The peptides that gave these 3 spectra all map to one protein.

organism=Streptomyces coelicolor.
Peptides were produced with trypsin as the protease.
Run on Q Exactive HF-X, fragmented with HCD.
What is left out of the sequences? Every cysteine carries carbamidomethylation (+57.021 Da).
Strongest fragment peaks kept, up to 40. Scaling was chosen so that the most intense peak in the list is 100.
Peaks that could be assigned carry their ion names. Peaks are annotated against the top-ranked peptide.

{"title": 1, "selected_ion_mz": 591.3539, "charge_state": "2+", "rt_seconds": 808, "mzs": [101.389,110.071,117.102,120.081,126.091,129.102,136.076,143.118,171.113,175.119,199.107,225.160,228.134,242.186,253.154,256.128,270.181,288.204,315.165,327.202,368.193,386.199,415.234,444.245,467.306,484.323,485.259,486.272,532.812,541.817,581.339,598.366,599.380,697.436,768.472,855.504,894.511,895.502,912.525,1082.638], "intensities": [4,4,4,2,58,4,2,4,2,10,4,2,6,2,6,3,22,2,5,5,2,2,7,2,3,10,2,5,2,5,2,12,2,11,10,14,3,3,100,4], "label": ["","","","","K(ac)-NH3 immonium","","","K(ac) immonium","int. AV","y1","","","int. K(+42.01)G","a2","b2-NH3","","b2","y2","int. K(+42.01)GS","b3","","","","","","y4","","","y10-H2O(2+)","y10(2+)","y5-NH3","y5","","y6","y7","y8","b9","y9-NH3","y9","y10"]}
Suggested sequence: VK(+42.01)GSAVNPVLR (99%)

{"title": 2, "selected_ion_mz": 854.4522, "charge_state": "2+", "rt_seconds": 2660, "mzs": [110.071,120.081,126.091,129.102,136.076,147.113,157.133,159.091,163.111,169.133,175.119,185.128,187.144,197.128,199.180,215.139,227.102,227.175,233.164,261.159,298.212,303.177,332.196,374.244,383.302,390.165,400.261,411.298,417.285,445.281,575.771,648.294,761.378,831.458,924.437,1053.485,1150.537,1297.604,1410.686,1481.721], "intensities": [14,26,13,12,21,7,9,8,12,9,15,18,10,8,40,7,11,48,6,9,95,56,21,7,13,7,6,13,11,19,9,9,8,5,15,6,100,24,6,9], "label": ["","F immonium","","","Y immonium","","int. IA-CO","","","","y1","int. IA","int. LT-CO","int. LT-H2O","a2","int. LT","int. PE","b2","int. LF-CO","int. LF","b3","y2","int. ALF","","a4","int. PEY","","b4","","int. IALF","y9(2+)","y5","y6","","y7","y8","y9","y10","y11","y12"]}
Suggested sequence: IIALFPEYLTEDQR (99%)

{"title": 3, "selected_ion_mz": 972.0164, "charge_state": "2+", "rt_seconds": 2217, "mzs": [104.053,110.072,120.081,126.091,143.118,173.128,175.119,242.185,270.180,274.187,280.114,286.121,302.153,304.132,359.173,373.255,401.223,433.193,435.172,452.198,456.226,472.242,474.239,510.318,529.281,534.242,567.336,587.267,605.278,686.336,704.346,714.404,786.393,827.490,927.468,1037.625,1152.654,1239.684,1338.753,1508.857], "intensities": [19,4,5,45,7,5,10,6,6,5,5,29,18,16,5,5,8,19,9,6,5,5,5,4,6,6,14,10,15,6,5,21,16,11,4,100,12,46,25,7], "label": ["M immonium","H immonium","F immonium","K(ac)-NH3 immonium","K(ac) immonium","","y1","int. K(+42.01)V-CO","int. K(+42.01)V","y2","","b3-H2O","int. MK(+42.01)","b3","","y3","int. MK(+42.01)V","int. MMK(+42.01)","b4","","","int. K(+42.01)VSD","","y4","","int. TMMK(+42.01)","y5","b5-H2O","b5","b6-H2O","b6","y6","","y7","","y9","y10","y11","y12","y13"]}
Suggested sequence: ATMMK(+42.01)VSDPIIFGHVVR (99%)

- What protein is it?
  Isocitrate dehydrogenase [NADP] (idh, Q9KZF3).

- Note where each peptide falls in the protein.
  IIALFPEYLTEDQR (48-61), VKGSAVNPVLR (129-139), ATMMKVSDPIIFGHVVR (256-272).

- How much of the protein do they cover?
  Sequence coverage is 6% (42 of 739 residues).